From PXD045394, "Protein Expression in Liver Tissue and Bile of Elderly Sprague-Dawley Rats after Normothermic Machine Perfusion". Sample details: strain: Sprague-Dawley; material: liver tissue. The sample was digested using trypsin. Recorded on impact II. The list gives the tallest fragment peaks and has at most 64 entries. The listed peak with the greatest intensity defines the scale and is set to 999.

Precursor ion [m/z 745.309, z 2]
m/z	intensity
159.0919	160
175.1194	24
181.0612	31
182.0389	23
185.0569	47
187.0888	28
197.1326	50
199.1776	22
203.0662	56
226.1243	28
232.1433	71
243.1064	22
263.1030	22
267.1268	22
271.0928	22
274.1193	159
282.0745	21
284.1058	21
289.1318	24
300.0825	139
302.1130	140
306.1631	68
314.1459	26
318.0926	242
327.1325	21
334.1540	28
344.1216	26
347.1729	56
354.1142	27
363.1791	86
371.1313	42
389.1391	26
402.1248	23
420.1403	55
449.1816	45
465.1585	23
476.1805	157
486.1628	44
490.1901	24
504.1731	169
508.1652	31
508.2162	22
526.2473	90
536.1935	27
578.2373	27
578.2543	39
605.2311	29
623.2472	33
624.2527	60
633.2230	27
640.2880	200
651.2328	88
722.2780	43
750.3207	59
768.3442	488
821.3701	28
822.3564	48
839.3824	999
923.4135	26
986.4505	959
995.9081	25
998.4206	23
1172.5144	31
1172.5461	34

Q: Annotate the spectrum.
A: y(1) 175.1194 | y(2) 232.1433 | y(3) 363.1791 | y(4) 526.2473 | y(5) 640.2880 | y(6) 768.3442 | y(7) 839.3824 | y(8) 986.4505 | b(2) 203.0662 | b(3) 318.0926 | b(4) 504.1731 | b(5) 651.2328 | b(6) 722.2780 | y(7)-NH3 822.3564 | y(9)-NH3++ 578.2543 | b(2)-H2O 185.0569 | b(3)-H2O 300.0825 | b(4)-H2O 486.1628 | b(5)-H2O 633.2230 | a(4) 476.1805 | a(5) 623.2472 | int(QN) 243.1064 | int(DW-CO) 274.1193 | int(DW) 302.1130 | int(AQN) 314.1459 | int(WF) 334.1540 | int(FAQ) 347.1729 | int(DWF) 449.1816 | imm. W 159.0919

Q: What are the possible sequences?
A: DSDWFAQNYMGR (99%)

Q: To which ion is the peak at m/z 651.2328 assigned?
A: m/z: 651.2328 | Ion: b(5) | Description: the first 5 residues (DSDWF), charge 1+

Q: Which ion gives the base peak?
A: m/z 839.3824 is assigned as y(7), that is, the last 7 residues (AQNYMGR), charge 1+.

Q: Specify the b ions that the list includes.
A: b2, b3, b4, b5 and b6.